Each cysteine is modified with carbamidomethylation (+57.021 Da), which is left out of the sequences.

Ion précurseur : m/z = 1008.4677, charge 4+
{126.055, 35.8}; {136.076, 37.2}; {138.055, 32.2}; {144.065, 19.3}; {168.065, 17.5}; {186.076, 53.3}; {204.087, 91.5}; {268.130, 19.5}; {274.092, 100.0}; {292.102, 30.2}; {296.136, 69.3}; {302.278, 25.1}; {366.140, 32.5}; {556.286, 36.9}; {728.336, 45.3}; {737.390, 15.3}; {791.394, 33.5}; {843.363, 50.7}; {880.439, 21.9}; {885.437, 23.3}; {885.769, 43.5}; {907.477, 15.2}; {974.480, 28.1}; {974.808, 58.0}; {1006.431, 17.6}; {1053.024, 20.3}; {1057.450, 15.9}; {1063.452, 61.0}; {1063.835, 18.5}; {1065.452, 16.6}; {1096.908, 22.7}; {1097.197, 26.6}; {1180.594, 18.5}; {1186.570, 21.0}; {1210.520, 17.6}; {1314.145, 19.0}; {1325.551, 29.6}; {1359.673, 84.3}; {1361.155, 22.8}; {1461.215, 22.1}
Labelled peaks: no ion series assigned
Suggested sequence: unassigned
Measured neutral mass: 4029.842 Da

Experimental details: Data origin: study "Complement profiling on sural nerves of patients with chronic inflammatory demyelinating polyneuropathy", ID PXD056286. organism=Homo sapiens. The sample: material: sural nerve. Cleaved with trypsin. Fragment spectra were generated by HCD and measured on Q Exactive HF.